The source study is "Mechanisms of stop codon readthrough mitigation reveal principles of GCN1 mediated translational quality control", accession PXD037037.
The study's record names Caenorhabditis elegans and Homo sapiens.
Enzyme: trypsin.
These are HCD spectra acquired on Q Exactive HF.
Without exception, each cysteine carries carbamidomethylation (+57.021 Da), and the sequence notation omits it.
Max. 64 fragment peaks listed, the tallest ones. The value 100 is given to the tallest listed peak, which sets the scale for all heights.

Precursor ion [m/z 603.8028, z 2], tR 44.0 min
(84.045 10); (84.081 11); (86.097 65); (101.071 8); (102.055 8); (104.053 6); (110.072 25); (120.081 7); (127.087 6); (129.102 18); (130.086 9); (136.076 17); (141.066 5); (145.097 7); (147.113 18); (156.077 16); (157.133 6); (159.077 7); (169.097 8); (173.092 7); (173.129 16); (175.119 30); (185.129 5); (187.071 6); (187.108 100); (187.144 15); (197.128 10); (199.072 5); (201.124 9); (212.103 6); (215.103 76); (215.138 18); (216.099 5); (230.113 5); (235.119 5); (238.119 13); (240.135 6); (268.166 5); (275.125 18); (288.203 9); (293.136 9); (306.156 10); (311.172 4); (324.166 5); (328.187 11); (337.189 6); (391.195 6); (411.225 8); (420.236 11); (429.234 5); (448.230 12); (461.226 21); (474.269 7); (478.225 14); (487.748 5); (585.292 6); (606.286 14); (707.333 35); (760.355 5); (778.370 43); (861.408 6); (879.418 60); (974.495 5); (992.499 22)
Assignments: 84.045 (immonium E-H2O), 86.097 (immonium L/I), 101.071 (immonium Q), 102.055 (immonium E), 145.097 (int TA-CO), 173.092 (int TA), 175.119 (y1), 187.108 (a2), 187.144 (int LT-CO), 197.128 (int LT-H2O), 212.103 (int TQ-H2O), 215.103 (b2), 215.138 (int LT), 216.099 (int QS), 230.113 (int TQ), 328.187 (b3), 391.195 (y3), 411.225 (b4-H2O), 429.234 (b4), 478.225 (y4), 487.748 (y9-H2O++), 606.286 (y5), 707.333 (y6), 760.355 (y7-H2O), 778.370 (y7), 861.408 (y8-H2O), 879.418 (y8), 974.495 (y9-H2O), 992.499 (y9)
What it could be:
  DVLTATQSSER - 0.99
PTMs: none; Precursor error: +1.9 ppm; Explained intensity: 64%; Backbone bonds with an ion: 8 of 10; Protein match: Nucleoporin p58/p45 (npp-4, Q9XWK3); Location: 270-280; Residues the ladder does not order: D1-V2, S9-E10